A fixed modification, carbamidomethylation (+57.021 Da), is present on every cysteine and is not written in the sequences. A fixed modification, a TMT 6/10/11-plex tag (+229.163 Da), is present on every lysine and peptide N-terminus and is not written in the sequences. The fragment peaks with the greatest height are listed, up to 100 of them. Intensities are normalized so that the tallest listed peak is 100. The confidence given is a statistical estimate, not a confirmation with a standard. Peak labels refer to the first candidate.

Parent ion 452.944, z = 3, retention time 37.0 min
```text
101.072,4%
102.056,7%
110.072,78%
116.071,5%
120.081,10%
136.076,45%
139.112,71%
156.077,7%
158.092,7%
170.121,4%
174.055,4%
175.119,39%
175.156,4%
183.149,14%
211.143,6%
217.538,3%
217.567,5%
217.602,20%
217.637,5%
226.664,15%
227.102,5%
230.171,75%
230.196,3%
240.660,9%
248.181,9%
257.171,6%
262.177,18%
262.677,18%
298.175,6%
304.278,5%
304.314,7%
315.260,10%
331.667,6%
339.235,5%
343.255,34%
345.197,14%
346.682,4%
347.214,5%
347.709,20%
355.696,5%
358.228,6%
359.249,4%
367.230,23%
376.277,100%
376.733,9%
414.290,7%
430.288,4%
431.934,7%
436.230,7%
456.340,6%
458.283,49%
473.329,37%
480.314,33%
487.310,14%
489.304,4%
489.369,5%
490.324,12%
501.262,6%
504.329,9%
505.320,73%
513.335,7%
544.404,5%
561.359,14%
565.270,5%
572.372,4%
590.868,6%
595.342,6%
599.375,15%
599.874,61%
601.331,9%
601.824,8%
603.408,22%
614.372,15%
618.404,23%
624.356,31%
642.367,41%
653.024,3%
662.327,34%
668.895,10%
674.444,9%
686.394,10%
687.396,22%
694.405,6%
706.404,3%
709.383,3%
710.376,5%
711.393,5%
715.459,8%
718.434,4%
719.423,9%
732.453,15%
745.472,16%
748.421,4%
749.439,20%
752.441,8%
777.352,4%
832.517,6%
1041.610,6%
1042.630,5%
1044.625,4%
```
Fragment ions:
376.277	y1 +K
505.320	y2 +E
618.404	y3 +I
715.459	y4 +P
358.228	y4^2
345.197	b1 +D
458.283	b2 +L
642.367	b4 +PS
359.249	y1-NH3
487.310	y2-H2O
624.356	b4-H2O
430.288	a2
614.372	a4
298.175	int LPS
102.056	Imm-E
230.171	cleaved tag
Top hit: DLPSPIEK
Conf.: near certain, 99%
Next best: none found
PTMs: only the fixed ones
Monoisotopic mass: 1355.8066 Da
Explained intensity: 31%
Bonds covered: 6 of 7
Precursor neutral mass: 1355.810 Da
Probably mixed in: LHVDPENFR (3+, m/z 452.58): y1 175.119, y3 436.230, b2 480.314, y4 565.270, y5 662.327, b4 694.405, y6 777.352

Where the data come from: Origin (species): Rattus norvegicus. The sample: material: adenohypophysis; multiplexed conditions: negative control and GnRH (gonadorelin) treated. The peptides come from proteins digested with trypsin. The fragmentation method was HCD, and the measurements were made on Q Exactive HF.